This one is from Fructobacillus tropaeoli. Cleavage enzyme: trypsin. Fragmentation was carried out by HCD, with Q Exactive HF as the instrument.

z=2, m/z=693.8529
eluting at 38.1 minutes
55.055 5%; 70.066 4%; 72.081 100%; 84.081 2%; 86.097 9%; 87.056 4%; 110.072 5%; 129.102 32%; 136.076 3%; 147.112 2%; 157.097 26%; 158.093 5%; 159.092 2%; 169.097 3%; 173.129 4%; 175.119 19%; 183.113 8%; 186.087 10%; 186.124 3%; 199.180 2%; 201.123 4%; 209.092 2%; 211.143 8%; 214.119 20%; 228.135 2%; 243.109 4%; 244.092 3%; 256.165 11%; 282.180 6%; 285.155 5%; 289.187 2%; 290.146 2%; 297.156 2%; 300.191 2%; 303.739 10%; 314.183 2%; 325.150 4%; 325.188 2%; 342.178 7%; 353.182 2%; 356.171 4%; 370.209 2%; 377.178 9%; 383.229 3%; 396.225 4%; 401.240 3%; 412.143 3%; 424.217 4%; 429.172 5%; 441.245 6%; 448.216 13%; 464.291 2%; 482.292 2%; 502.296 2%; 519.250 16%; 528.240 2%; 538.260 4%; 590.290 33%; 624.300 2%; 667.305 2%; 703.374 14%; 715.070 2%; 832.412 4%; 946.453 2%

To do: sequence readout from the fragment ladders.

In neutral form, the 2+ precursor at m/z 693.8529 has a mass of 1385.691 Da.

y ions in order from the C-terminus, measured from water plus a proton (19.018):
y1 175.119: +156.101 = R
y2 290.146: +115.027 = a gap consistent with D
y3 377.178: +87.032 = S
y4 448.216: +71.038 = A
y5 519.250: +71.034 = A
y6 590.290: +71.040 = A
y7 703.374: +113.084 = L/I
y8 832.412: +129.038 = E
y9 946.453: +114.041 = N
Intact peptide (MH+) less the final y ion: 440.25 = unidentified residues

b series | from N-terminus | start H+ (1.007):
b 157.097: +156.090 = maybe R, or G + V; order not shown
b 256.165: +99.068 = V
b 370.209: +114.044 = N
b 441.245: +71.036 = A

Result: <156.090>VNANELAAAS<115.027>R, incomplete where a mass is shown. Read L as L or I.

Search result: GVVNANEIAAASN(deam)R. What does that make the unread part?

Gap 156.090 -> GV (156.090)
Gap 115.027 -> N(deam) (115.027)
Peptide mass: 1385.690 Da (calculated).

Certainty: high
Fragment annotation: 72.081 V immonium | 86.097 L/I immonium | 87.056 N immonium | 129.102 a2 | 157.097 b2 | 158.093 y1-NH3 | 175.119 y1 | 186.087 internal-NA | 186.124 internal-VN-CO | 214.119 internal-VN | 244.092 internal-NE | 256.165 b3 | 285.155 internal-VNA | 290.146 y2 | 353.182 b4-NH3 | 370.209 b4 | 377.178 y3 | 424.217 b5-NH3 | 429.172 internal-NANE | 441.245 b5 | 448.216 y4 | 519.250 y5 | 538.260 b6-NH3 | 590.290 y6 | 667.305 b7-NH3 | 703.374 y7 | 832.412 y8 | 946.453 y9